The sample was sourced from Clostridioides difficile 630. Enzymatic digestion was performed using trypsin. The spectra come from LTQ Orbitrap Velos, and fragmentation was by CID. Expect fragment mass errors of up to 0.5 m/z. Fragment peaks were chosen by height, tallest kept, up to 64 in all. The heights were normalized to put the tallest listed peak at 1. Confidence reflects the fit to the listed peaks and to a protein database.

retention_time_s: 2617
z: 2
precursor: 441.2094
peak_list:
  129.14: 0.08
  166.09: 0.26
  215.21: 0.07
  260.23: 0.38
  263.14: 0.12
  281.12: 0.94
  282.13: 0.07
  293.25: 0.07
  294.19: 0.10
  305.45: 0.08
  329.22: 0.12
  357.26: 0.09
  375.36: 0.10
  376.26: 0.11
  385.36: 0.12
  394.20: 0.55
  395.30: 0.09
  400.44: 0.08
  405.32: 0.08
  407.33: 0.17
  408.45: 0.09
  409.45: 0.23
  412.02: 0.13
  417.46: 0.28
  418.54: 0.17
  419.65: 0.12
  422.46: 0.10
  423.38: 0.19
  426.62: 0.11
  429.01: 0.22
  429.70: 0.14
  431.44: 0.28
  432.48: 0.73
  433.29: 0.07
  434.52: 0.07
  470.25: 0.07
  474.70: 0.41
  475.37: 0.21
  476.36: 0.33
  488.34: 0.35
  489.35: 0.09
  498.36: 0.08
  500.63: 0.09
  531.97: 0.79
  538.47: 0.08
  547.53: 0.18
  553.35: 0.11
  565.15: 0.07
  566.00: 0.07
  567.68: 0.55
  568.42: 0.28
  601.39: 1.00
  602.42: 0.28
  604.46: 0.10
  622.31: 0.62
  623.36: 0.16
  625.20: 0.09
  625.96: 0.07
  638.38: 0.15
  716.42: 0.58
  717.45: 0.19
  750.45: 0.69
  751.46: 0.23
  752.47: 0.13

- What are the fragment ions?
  {"y1+": 166.09, "y2+": 281.12, "y3+": 394.20, "y5+": 622.31, "y6+": 750.45, "b2+": 260.23, "b3+": 375.36, "b4+": 488.34, "b5+": 601.39, "b6+": 716.42, "y2-H2O+": 263.14, "b3-H2O+": 357.26, "b4-H2O+": 470.25, "p-H2O++": 432.48, "y3+ iso1": 395.30, "b4+ iso1": 489.35, "b5+ iso1": 602.42, "y5+ iso1": 623.36, "b6+ iso1": 717.45, "y6+ iso1": 751.46}

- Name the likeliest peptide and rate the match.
  MKDLLDM[Oxidation], probability 0.99

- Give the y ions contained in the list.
  y1, y2, y3, y5 and y6.